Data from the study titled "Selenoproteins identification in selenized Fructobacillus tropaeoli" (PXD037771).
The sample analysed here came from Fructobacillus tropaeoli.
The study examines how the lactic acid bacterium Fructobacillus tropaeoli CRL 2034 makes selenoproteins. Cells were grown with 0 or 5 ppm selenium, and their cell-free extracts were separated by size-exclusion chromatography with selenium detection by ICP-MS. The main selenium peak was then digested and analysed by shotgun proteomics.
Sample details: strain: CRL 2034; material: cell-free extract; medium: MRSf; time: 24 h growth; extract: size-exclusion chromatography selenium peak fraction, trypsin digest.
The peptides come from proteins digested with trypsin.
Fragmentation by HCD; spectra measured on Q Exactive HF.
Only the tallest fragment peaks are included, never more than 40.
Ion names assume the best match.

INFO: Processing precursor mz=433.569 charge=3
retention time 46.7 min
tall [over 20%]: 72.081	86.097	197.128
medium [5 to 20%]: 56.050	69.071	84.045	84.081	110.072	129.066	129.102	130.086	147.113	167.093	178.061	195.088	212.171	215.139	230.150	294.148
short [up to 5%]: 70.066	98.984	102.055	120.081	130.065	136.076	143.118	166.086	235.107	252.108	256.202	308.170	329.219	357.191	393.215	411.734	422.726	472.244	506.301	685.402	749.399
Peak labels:
* 147.113 = y1
* 294.148 = y2
* 393.215 = y3
* 506.301 = y4
* 749.399 = y6
* 472.244 = y8(2+)
* 129.102 = y1-18
* 130.086 = y1-17
* 230.150 = y2-64
* 329.219 = y3-64
* 685.402 = y6-64
* 102.055 = a1
* 215.139 = a2
* 167.093 = int GH-28
* 195.088 = int GH
* 252.108 = int GHG
* 308.170 = int IGH
* 357.191 = int GWL
* 72.081 = imm(V)
* 84.045 = imm(E-18)
* 84.081 = imm(K-17)
* 86.097 = imm(L/I)
* 110.072 = imm(H)
Ranking: {"EIIGHGWLVM[Oxidation]K": "99%"}
Chemical formula: C60H95N15O15S
Theoretical neutral mass: 1297.6853 Da
Share of listed intensity explained: 74%
Source protein: Methionine--tRNA ligase (metG, A0A3F3HG39)
Location: 296-306
Precursor neutral mass: 1297.685 Da